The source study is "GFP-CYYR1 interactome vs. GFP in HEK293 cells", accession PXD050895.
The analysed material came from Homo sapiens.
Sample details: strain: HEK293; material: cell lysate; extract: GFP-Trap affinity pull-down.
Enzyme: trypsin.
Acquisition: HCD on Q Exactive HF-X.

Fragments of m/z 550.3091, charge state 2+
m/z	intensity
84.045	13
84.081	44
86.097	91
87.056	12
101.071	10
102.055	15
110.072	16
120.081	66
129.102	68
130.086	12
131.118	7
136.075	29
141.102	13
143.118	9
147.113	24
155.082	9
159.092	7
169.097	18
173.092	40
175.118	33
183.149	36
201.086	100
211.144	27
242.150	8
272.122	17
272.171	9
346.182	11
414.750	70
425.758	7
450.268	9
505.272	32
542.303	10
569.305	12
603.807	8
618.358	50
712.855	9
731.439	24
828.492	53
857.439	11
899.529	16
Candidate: AEAPLLTQTR
Conf.: 99%
Lower-ranked matches: none close
PTMs: none; Formula: C47H82N14O16; Calculated monoisotopic mass: 1098.6033 Da; Precursor error: +0.3 ppm; Share of listed intensity explained: 63%; Cleavages seen: 6 of 9; Precursor neutral mass: 1098.604 Da; Residues whose order the peaks leave open: A1-E2, T7-T9
Fragment matches: imm E-H2O at 84.05 | imm L/I at 86.10 | imm Q at 101.07 | imm E at 102.06 | int(AP-CO) at 141.10 | int(AP) at 169.10 | a2 at 173.09 | y1 at 175.12 | int(PL-CO) at 183.15 | b2 at 201.09 | int(PL) at 211.14 | b3 at 272.12 | y7(2+) at 414.75 | y8(2+) at 450.27 | y4 at 505.27 | y5 at 618.36 | y6 at 731.44 | y7 at 828.49 | y8 at 899.53